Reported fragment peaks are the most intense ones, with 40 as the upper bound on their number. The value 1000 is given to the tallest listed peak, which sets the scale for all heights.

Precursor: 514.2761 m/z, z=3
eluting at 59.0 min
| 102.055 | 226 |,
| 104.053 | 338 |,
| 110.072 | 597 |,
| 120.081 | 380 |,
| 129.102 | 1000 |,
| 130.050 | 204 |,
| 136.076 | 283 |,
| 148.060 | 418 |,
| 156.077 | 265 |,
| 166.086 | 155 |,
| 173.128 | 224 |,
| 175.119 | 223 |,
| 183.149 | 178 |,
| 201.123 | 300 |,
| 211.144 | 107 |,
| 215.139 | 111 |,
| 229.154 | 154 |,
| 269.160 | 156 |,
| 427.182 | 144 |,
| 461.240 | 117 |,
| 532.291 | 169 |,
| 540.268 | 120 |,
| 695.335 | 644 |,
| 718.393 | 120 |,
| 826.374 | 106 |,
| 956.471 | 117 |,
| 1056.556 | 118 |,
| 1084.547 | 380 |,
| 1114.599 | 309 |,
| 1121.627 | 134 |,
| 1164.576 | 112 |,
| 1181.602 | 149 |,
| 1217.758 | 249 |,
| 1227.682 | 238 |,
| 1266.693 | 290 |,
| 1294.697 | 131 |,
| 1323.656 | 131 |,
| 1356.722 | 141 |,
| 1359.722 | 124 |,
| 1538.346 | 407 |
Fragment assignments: E immonium at 102.055; H immonium at 110.072; y1-H2O at 130.050; y1 at 148.060; b6-NH3 at 718.393; a9 at 1056.556; b9 at 1084.547; b10-NH3 at 1164.576; b10 at 1181.602; a11 at 1266.693; b11 at 1294.697
Ranking:
1. KHLEINPDHPIVE - 0.90
Modified residues: none | Molecular formula: C69H109N19O21 | Theoretical neutral mass: 1539.8045 Da | Bonds covered: 4 of 12 | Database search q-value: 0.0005 | From protein: Heat shock protein HSP 90-beta (Hsp90ab1, P11499) | Protein positions: 624-636 | Measured neutral mass: 1539.806 Da | Order taken from the database: K1-H9

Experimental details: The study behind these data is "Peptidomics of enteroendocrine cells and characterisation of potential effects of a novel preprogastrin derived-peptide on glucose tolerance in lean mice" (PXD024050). Biological source: Mus musculus. The peptides went into the measurement without being digested by a protease. Data were collected on Q Exactive.